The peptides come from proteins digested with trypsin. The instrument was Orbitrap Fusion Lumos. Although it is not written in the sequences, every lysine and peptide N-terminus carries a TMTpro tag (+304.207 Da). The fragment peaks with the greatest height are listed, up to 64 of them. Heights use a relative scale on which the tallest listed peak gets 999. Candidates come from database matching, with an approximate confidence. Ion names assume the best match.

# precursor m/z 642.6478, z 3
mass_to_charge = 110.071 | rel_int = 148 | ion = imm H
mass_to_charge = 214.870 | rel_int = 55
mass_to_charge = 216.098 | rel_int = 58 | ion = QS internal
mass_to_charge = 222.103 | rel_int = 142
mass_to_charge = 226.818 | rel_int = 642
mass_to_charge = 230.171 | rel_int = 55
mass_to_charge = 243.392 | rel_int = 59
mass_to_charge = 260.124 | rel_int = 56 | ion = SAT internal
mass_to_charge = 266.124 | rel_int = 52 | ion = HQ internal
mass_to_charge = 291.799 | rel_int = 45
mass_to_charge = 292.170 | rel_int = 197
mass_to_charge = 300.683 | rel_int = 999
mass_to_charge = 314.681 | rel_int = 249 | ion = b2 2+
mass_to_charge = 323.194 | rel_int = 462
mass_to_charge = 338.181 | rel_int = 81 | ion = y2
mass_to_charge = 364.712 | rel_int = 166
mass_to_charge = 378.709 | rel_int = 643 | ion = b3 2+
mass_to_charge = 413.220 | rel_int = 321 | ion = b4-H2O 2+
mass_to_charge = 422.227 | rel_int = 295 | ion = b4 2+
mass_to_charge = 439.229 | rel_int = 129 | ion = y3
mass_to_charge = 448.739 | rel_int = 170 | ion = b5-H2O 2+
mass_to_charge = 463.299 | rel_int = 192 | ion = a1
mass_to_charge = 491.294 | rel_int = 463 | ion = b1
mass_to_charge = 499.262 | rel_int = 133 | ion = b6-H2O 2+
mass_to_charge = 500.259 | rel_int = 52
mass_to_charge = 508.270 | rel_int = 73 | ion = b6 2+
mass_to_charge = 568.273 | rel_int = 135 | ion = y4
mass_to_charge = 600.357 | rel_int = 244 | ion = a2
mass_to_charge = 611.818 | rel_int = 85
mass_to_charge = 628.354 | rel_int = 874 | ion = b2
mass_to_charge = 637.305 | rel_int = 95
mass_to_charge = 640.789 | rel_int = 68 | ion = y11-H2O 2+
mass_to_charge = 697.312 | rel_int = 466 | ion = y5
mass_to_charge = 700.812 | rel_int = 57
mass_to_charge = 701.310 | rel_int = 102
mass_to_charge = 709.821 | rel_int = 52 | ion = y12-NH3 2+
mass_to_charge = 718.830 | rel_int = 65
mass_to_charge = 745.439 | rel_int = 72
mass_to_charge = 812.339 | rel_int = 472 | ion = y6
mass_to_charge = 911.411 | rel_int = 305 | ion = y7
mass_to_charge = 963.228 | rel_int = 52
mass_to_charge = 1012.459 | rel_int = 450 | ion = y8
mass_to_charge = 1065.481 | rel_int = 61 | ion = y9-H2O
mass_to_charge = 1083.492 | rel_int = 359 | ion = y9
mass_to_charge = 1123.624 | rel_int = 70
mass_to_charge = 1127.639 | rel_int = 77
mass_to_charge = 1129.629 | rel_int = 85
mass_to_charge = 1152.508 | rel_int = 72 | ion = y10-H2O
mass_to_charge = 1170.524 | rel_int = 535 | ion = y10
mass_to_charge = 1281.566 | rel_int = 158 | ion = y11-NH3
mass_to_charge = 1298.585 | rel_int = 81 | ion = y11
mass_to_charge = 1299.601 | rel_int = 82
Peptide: WHQSATVDEETYR (prob. 99%)
Modified residues: only the fixed ones
Molecular formula: C78[13C]7H125N21[15N]2O28
Backbone bonds with an ion: 11 of 12
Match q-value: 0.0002
Precursor neutral mass: 1924.922 Da
Order not fixed by the main ion series: Y12-R13